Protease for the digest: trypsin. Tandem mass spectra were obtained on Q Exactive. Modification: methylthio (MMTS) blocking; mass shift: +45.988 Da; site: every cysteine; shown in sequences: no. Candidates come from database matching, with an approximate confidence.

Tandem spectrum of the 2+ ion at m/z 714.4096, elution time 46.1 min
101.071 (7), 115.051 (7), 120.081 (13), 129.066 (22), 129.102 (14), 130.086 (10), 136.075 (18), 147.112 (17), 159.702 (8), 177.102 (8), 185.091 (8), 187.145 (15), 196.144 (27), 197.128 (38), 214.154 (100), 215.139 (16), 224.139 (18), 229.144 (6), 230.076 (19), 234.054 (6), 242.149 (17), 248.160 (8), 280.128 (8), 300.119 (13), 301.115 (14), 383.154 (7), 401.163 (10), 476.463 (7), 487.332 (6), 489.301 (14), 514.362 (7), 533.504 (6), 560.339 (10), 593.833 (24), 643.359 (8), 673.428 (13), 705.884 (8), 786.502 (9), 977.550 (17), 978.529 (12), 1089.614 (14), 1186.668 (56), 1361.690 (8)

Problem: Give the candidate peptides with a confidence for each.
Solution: {"QIPSDTILATQLK": "secure, 99%"}

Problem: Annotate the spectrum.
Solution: 101.071 a(1) | 129.102 y(1)-H2O | 130.086 y(1)-NH3 | 147.112 y(1) | 185.091 PS internal | 187.145 TI-CO internal | 197.128 TI-H2O internal | 214.154 a(2) | 215.139 TI internal | 224.139 b(2)-H2O | 242.149 b(2) | 300.119 PSD internal | 401.163 PSDT internal | 489.301 y(4) | 560.339 y(5) | 593.833 y(11)++ | 673.428 y(6) | 705.884 parent-NH3++ | 786.502 y(7) | 1089.614 y(10) | 1186.668 y(11)

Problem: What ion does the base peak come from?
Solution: The peak at m/z 214.154 is the ion a(2), which here means the first 2 residues (QI), charge 1+, minus CO.